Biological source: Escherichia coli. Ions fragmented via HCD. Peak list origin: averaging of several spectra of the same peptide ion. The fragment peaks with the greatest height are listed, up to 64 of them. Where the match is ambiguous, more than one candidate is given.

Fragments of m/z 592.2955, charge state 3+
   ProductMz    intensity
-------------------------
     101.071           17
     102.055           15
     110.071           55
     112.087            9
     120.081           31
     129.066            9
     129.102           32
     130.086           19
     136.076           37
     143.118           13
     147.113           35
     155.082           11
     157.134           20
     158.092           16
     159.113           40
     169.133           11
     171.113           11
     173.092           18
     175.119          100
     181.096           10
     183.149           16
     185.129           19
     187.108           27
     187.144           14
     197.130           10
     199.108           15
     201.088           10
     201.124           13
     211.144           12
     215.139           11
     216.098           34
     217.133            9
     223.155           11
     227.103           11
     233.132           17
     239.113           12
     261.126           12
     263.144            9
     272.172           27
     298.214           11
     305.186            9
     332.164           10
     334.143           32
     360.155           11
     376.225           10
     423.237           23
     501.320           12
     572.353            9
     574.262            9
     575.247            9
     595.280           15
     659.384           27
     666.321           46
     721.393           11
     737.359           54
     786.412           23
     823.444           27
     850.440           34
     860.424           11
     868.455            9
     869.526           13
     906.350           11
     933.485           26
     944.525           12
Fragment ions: 175.119 = y_1 | 110.071 = H immonium | 659.384 = y_7 | 158.092 = y_1-17 | 199.108 = a_2 | 102.055 = E immonium | 869.526 = y_9 | 501.320 = y_5 | 227.103 = b_2 | 572.353 = y_6 | 112.087 = R-17 immonium
Peptide: PEGPDHSGEPLSAAAAIR, 0.90
Modified residues: none
Intensity explained: 22%
Backbone bonds with an ion: 6 of 17
Protein's organism: Escherichia coli
Stretches of unproven order: P1-E2, G3-E9, P10-L11, A14-I17